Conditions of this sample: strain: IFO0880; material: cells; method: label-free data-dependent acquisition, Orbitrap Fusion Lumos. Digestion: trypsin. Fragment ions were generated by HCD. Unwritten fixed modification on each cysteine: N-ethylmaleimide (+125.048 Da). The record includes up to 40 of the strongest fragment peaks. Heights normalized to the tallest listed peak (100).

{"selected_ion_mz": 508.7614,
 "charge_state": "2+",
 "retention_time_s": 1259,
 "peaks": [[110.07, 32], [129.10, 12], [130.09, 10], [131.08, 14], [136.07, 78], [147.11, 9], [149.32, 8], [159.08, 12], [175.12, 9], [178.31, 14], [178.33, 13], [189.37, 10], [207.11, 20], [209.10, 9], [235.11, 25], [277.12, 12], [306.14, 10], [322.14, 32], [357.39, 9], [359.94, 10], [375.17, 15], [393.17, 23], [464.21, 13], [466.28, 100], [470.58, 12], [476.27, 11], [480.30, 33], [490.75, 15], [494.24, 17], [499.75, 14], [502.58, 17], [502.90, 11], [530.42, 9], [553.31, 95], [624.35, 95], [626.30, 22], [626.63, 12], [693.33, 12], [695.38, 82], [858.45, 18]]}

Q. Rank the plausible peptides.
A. SAYAASPPPR
Certainty: 99%
Next best: none close

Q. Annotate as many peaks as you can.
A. 466.28 = y4+, 553.31 = y5+, 624.35 = y6+, 695.38 = y7+, 136.07 = immonium Y, 322.14 = b3+, 235.11 = AY internal, 393.17 = b4+, 207.11 = AY-CO internal, 858.45 = y8+, 375.17 = b4-H2O+, 499.75 = precursor-H2O++, 131.08 = a2+, 464.21 = b5+, 159.08 = b2+, 306.14 = AYA internal, 175.12 = y1+